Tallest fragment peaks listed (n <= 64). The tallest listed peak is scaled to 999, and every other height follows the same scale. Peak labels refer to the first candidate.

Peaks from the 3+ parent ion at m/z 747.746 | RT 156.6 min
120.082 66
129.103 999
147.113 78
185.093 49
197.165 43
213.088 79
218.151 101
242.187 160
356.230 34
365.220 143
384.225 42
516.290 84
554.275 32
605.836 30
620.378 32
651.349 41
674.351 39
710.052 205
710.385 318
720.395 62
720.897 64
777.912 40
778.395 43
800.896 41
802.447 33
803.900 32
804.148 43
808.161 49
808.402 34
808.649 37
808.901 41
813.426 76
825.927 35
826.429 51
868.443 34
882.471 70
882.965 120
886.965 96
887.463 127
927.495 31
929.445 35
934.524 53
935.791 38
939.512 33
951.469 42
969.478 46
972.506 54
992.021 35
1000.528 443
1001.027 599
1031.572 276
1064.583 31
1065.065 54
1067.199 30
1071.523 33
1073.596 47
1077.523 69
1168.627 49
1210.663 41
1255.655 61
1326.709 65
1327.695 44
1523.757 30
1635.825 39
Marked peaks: y(1) +K 147.113, y(2) +A 218.151, y(3) +F 365.220, y(6) +AAI 620.378, y(8) +WQ 934.524, y(9) +P 1031.572, y(9) 2+ 516.290, y(10) +H 1168.627, y(11) +S 1255.655, y(12) +A 1326.709, y(13) 2+ +I 720.395, y(14) 2+ +D 777.912, y(15) 2+ +A 813.426, y(16) 2+ +F 886.965, y(19) 2+ +GGL 1000.528, y(20) 2+ +K 1064.583, y(20) 3+ 710.052, b(2) +IK 242.187, b(4) +GG 356.230, b(8) 802.447, b(11) +IAS 1073.596, b(12) +H 1210.663, b(12) 2+ 605.836, b(17) 2+ 882.471, y(1)-H2O 129.103, y(19)-NH3 2+ 992.021, internal QAAI 384.225, internal PWQAA 554.275, imm. F 120.082, y(20) 3+ isotope 710.385, y(13) 2+ isotope 720.897, b(17) 2+ isotope 882.965, y(16) 2+ isotope 887.463, y(19) 2+ isotope 1001.027
Leading candidate: IKGGLFADIASHPWQAAIFAK 0.99
Formula: C107H161N27O26; Bond coverage: 17 of 20; From protein: Tissue-type plasminogen activator (PLAT, P00750); Species: Homo sapiens; Measured neutral mass: 2240.216 Da

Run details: Sample from Homo sapiens. The digestion used trypsin. Note that fragmentation was by HCD.